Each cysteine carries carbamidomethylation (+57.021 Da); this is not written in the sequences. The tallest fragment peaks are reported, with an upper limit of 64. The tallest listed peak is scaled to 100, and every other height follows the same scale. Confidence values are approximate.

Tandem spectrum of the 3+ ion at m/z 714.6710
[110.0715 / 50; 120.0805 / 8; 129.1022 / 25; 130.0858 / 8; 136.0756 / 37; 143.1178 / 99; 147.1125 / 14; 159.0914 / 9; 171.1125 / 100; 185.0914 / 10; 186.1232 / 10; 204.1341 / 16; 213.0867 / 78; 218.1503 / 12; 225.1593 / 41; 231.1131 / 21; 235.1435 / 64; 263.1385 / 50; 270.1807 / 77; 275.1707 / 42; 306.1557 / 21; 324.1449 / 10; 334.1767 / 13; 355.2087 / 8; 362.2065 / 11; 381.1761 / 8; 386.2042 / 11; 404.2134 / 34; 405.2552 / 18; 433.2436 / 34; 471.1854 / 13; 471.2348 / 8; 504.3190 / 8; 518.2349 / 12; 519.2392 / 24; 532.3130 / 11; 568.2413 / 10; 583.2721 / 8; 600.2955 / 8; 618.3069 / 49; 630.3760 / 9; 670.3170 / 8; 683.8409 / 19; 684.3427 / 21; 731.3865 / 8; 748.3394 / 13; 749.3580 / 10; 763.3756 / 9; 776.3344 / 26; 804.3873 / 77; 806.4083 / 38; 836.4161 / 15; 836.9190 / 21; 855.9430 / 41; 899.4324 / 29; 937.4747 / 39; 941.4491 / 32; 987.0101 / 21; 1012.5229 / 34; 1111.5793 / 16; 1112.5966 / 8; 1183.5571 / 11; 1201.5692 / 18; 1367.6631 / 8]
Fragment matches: 147.1125 y1, 204.1341 y2, 275.1707 y3, 404.2134 y4, 519.2392 y5, 618.3069 y6, 804.3873 y7, 941.4491 y8, 683.8409 y12²⁺, 836.4161 y15²⁺, 471.1854 b4, 568.2413 b5, 776.3344 b7, 1201.5692 b11, 129.1022 y1-H2O, 130.0858 y1-NH3, 186.1232 y2-H2O, 386.2042 y4-H2O, 600.2955 y6-H2O, 1183.5571 b11-H2O, 231.1131 a2, 748.3394 a7, 306.1557 PAH internal, 381.1761 PDPA internal, 518.2349 PDPAH internal, 110.0715 immonium H, 120.0805 immonium F, 159.0914 immonium W, 684.3427 y12²⁺ isotope, 836.9190 y15²⁺ isotope
Call: (-17.03)-QFPDPAHPNTLHWVDEAGK
Est. probability: 0.99
Other candidates: nothing close
Modifications: cyclisation to pyroglutamate on the N-terminus
Elemental formula: C98H136N26O29
Backbone bonds with an ion: 11 of 18
Order taken from the database: Q1-D4, A6-H7, P8-L11

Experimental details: The sample was obtained from Homo sapiens. Which fragmentation method? HCD.